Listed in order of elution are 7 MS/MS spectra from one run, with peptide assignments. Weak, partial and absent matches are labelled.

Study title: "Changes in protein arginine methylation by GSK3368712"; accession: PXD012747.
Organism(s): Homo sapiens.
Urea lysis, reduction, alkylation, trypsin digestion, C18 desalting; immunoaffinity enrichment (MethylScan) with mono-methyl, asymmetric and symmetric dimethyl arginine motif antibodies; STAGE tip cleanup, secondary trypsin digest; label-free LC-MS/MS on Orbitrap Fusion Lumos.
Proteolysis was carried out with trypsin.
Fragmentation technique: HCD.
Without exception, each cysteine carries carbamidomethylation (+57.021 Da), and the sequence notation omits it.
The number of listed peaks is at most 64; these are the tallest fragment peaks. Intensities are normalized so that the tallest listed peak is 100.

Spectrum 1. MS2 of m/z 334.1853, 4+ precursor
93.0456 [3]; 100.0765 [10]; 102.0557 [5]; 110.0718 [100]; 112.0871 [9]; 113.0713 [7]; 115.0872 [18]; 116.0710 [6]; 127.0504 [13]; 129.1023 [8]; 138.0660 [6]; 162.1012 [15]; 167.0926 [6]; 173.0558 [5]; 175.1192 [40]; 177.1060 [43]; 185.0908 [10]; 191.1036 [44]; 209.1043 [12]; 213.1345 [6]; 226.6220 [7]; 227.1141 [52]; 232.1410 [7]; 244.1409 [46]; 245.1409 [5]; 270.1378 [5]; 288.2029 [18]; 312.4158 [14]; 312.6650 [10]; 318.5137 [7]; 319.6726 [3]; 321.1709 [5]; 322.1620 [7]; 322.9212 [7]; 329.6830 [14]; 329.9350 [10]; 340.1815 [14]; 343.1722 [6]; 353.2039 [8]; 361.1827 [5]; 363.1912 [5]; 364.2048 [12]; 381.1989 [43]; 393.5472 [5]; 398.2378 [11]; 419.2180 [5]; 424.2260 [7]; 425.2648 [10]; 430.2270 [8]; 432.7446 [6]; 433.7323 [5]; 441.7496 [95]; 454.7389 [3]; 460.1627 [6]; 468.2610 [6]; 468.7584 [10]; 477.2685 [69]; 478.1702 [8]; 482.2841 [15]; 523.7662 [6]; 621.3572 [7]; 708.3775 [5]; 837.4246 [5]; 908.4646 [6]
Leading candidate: SRHASER(+28.03)GHLR
Estimated confidence: 0.85
Peak assignments:
mz,ion
110.07,imm H
441.75,y7^2+
477.27,y8^2+
227.11,b2-NH3
244.14,b2
191.10,b3^2+
381.20,b3
175.12,y1
288.20,y2
482.28,y4
329.68,parent-H2O^4+
364.20,y9^3+
209.10,internal HA
398.24,y6^2+
329.94,parent-H2O^4+ isotope
425.26,y3
468.76,y8-NH3^2+
112.09,imm R-NH3
353.20,a3
226.62,b4^2+
318.51,y8^3+
523.77,b9^2+
468.26,y8-H2O^2+
432.74,y7-H2O^2+
213.13,y3^2+
270.14,b5^2+
363.19,b3-H2O
102.06,imm E

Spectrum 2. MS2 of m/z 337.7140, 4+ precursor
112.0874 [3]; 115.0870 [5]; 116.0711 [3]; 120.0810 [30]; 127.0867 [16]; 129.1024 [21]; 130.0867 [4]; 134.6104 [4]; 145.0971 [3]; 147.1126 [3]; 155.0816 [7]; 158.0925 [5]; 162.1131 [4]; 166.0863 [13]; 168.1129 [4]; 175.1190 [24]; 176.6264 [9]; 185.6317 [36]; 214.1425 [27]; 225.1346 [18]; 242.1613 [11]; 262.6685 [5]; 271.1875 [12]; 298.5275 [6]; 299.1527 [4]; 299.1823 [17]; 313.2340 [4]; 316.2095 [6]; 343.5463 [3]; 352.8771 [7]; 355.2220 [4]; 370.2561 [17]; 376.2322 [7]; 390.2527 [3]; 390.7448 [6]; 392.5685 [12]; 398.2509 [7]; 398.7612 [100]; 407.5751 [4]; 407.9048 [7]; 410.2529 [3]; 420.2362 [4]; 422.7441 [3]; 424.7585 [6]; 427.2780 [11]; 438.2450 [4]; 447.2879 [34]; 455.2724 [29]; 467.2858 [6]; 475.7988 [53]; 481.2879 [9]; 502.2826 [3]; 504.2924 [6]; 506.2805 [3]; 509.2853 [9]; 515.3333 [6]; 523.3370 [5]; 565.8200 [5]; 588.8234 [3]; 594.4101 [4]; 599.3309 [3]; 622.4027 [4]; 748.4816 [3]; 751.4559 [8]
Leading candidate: GR(+28.03)GVGPPR(+28.03)GALVR
Estimated confidence: 0.90
Peak assignments:
mz,ion
398.76,y7^2+
475.80,y9^2+
447.29,y8^2+
455.27,b5
175.12,y1
225.13,b2-NH3
370.26,a4
299.18,b3
127.09,internal GP-CO
271.19,a3
242.16,b2
427.28,a5
481.29,b10^2+
398.25,b4
155.08,internal GP
467.29,y9-NH3^2+
515.33,y5
298.53,y8^3+
523.34,internal PR(+28.03)GAL
158.09,y1-NH3
622.40,internal PR(+28.03)GALV
438.25,b5-NH3
112.09,imm R-NH3
410.25,internal PR(+28.03)GA

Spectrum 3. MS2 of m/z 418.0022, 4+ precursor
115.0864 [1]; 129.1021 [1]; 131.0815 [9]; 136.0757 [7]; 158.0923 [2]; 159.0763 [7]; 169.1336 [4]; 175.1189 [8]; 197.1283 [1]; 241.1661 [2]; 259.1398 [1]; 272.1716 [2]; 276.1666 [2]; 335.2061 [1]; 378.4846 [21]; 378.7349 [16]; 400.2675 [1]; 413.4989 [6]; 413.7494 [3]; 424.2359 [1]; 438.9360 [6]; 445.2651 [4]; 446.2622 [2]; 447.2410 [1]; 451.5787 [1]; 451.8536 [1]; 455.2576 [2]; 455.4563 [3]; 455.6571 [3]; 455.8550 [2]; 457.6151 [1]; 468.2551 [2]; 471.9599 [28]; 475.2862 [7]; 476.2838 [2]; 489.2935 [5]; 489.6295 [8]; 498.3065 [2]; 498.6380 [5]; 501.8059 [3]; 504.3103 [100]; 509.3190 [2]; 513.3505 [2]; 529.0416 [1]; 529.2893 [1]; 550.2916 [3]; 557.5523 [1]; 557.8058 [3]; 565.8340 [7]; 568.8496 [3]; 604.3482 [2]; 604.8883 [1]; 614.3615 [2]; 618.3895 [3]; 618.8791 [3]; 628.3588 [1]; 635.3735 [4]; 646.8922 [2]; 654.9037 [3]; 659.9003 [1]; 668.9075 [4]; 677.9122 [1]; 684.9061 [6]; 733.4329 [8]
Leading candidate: GTPVR(+28.03)GAITR(+28.03)GATVTR
Estimated confidence: 0.85
Peak assignments:
mz,ion
504.31,y14^3+
471.96,y13^3+
378.48,y14^4+
378.73,y14^4+ isotope
131.08,a2
175.12,y1
159.08,b2
565.83,y11^2+
438.94,y12^3+
413.50,parent-H2O^4+
169.13,internal PV-CO
445.27,y8^2+
413.75,parent-NH3^4+
501.81,y9^2+
158.09,y1-NH3
476.28,y4
509.32,internal PVR(+28.03)GA
276.17,y2
197.13,internal PV
259.14,y2-NH3

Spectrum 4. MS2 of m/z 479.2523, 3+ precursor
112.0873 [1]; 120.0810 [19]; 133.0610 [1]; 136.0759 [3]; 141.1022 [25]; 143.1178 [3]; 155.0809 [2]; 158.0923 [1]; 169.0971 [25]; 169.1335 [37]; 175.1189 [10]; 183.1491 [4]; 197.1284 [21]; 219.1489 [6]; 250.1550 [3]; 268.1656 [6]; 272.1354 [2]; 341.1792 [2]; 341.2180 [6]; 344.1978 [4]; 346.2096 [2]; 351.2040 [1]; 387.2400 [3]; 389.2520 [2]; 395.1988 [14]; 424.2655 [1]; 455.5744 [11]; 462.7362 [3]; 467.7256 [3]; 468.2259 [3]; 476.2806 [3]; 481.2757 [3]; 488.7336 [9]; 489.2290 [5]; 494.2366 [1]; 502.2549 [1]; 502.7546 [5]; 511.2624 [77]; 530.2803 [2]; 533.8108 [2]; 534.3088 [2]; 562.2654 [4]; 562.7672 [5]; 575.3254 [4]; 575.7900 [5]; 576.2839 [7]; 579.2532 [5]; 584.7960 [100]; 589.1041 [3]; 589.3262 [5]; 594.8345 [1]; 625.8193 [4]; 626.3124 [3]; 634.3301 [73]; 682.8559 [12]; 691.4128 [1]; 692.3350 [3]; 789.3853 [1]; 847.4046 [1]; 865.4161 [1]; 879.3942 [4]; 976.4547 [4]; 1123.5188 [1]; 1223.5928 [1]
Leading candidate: APVFPGR(+28.03)GSYSNR
Estimated confidence: 0.80
Peak assignments:
mz,ion
584.80,y10^2+
511.26,y9^2+
634.33,y11^2+
169.13,internal PV-CO
141.10,a2
169.10,b2
197.13,internal PV
120.08,imm F
682.86,y12^2+
455.57,y12^3+
175.12,y1
576.28,y10-NH3^2+
268.17,b3
575.79,y10-H2O^2+
625.82,y11-NH3^2+
344.20,internal PVF
136.08,imm Y
462.74,y8^2+
250.16,b3-H2O
272.14,y2-NH3
155.08,internal PG
112.09,imm R-NH3
158.09,y1-NH3
502.25,y9-H2O^2+

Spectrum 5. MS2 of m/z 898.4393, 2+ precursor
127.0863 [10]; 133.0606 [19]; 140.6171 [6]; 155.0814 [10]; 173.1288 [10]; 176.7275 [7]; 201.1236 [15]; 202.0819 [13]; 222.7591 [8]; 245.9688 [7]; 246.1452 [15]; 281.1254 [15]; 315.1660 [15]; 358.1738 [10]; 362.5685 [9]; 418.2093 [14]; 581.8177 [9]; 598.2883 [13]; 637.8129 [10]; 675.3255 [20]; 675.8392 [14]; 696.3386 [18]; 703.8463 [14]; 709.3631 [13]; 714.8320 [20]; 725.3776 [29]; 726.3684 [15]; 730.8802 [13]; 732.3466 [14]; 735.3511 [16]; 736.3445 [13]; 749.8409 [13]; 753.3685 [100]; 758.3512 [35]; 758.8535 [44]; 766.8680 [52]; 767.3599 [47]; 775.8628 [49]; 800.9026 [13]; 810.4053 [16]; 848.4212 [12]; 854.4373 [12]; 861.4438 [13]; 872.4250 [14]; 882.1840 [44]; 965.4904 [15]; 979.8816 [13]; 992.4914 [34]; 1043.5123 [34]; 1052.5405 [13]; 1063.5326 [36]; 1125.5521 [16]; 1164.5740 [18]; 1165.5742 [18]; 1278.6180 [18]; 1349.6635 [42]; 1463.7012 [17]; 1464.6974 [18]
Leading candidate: GPGSGFLHPAAATNANSLN
Estimated confidence: 0.99
Peak assignments:
mz,ion
753.37,b8
766.87,b17-H2O^2+
775.86,b17^2+
767.36,b17-NH3^2+
1349.66,b15
1063.53,b12
992.49,b11
1043.51,y11
675.33,b15^2+
133.06,y1
1165.57,b13 isotope
1278.62,b14
1164.57,b13
1464.70,b16 isotope
1463.70,b16
735.35,b8-H2O
315.17,y3-H2O
281.13,b4-H2O
246.15,y2
201.12,internal SL
732.35,b16^2+
598.29,b7-H2O
202.08,internal NS
358.17,internal AATN
173.13,internal SL-CO
155.08,b2
127.09,a2

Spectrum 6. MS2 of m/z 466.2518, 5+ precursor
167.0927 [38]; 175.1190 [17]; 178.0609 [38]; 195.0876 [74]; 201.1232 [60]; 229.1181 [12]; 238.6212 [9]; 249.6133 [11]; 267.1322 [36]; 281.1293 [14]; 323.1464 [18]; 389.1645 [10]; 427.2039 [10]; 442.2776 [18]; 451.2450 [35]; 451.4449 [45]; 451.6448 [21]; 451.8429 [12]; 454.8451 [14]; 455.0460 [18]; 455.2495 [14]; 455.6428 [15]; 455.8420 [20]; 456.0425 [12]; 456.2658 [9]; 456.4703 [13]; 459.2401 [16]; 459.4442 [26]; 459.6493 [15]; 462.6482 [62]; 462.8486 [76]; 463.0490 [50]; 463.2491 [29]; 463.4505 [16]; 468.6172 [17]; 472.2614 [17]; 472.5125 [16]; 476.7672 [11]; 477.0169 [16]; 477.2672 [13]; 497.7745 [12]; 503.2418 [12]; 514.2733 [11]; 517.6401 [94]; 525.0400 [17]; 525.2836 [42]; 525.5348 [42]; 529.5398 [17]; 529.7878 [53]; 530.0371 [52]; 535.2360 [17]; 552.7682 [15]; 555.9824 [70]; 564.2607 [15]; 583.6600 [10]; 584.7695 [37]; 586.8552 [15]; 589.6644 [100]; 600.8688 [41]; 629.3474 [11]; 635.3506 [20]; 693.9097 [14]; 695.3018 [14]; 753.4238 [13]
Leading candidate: GHQTHTDFWGAR(+28.03)PPRLPLGR
Estimated confidence: 0.20
Other candidates: GHQTHTDFWGARPPR(+28.03)LPLGR, 0.15
The fragments leave the site open.
Peak assignments, taking the likeliest candidate:
mz,ion
589.66,y15^3+
517.64,y13^3+
462.85,parent-NH3^5+
195.09,b2
555.98,y14^3+
462.65,parent-H2O^5+
463.05,parent-NH3^5+ isotope
600.87,y11-NH3^2+
167.09,a2
463.25,parent-NH3^5+ 2nd isotope
635.35,y16^3+
323.15,b3
455.05,y19^5+ isotope
442.28,y4
175.12,y1
468.62,y12^3+
463.45,parent-NH3^5+ 3rd isotope
693.91,y12-NH3^2+
455.25,y19^5+ 2nd isotope
454.85,y19^5+
281.13,b5^2+
389.16,b7^2+

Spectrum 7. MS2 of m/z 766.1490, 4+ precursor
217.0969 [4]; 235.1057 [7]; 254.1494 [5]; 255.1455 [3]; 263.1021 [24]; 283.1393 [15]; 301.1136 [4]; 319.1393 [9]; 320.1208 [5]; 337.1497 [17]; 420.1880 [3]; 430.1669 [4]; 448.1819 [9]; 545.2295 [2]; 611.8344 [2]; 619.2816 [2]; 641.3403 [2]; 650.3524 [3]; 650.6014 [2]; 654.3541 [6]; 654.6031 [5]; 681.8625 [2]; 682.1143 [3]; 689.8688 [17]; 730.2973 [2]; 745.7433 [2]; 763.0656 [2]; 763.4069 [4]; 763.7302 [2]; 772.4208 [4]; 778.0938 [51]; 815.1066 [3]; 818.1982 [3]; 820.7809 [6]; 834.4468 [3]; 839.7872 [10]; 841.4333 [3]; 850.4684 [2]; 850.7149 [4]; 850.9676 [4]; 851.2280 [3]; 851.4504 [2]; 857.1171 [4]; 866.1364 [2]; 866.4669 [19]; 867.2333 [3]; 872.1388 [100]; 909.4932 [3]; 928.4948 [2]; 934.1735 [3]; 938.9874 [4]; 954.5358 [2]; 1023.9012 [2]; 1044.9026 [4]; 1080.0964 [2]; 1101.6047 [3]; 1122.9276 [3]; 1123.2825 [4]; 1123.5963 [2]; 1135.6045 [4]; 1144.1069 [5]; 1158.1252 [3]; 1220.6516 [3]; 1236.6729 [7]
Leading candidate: FDGQPGQPSLLPR(+28.03)FDGLHGQPGPR(+28.03)FER
Estimated confidence: 0.30
Peak assignments:
mz,ion
872.14,y23^3+
778.09,y20^3+
263.10,b2
689.87,y12^2+
283.14,internal GQP
839.79,y22^3+
448.18,b4
235.11,a2
820.78,y21^3+
320.12,b3
301.11,internal DGQ
430.17,b4-H2O
420.19,a4
1158.13,y20-NH3^2+
545.23,b5
745.74,y19^3+
641.34,y16^3+